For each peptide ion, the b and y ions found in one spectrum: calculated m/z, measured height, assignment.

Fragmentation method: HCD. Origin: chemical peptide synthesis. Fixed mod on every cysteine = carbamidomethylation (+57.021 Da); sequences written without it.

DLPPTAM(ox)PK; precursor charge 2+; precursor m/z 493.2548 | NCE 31
147.113:1[y(1)] 229.118:5[b(2)]
244.166:3[y(2)] 330.673:22[y(6)^2]
379.199:100[y(7)^2] 462.238:2[y(4)]
563.286:5[y(5)] 660.339:35[y(6)]
757.391:18[y(7)]

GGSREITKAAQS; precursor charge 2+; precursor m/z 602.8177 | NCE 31
234.108:44[y(2)] 450.749:56[b(9)^2]
486.267:56[b(10)^2] 550.296:100[b(11)^2]
600.310:56[b(6)] 701.358:56[b(7)]
718.409:44[y(7)] 829.453:78[b(8)]
900.490:78[b(9)] 971.527:100[b(10)]

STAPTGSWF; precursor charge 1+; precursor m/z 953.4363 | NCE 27
352.166:4[y(2)] 357.177:2[b(4)]
458.225:2[b(5)] 496.219:2[y(4)]
515.246:5[b(6)] 597.267:2[y(5)]
602.278:11[b(7)] 694.320:100[y(6)]
765.357:23[y(7)] 788.357:6[b(8)]

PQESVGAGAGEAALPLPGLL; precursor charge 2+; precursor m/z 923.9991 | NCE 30
226.119:5[b(2)] 245.186:12[y(2)]
302.207:3[y(3)] 355.161:11[b(3)]
399.260:100[y(4)] 442.193:4[b(4)]
512.344:3[y(5)] 541.262:3[b(5)]
609.397:20[y(6)] 669.320:4[b(7)]
722.481:5[y(7)] 797.379:6[b(9)]
854.400:2[b(10)] 983.443:5[b(11)]
1054.480:5[b(12)] 1125.517:10[b(13)]
1238.601:11[b(14)] 1335.654:2[b(15)]
1448.738:4[b(16)]

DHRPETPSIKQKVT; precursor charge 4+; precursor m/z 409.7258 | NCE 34
110.071:10[immonium H] 120.066:100[y(1)]
205.101:15[b(3)^2] 219.134:7[y(2)]
253.093:35[b(2)] 302.195:8[y(5)^2]
318.148:25[b(5)^2] 347.229:10[y(3)]
368.672:57[b(6)^2] 409.194:16[b(3)]
409.903:1[y(11)^3] 417.199:11[b(7)^2]
430.558:6[b(11)^3] 450.779:4[y(8)^2]
460.715:42[b(8)^2] 461.937:9[y(12)^3]
473.256:14[b(12)^3] 475.287:10[y(4)]
506.279:7[b(13)^3] 517.257:2[b(9)^2]
581.304:2[b(10)^2] 603.382:9[y(5)]
635.290:8[b(5)] 645.333:4[b(11)^2]
736.337:15[b(6)] 920.422:9[b(8)]
1033.506:4[b(9)]

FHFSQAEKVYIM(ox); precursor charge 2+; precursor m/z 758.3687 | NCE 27
166.053:41[y(1)] 279.137:33[y(2)]
285.135:100[b(2)] 432.203:39[b(3)]
442.201:14[y(3)] 537.772:10[b(9)^2]
619.304:25[b(10)^2] 669.364:10[y(5)]
675.846:20[b(11)^2] 684.834:22[y(11)^2]
718.331:10[b(6)] 847.373:15[b(7)]
869.444:15[y(7)] 975.468:14[b(8)]
997.502:7[y(8)] 1074.537:20[b(9)]
1084.534:33[y(9)] 1231.603:40[y(10)]
1237.600:22[b(10)] 1350.684:10[b(11)]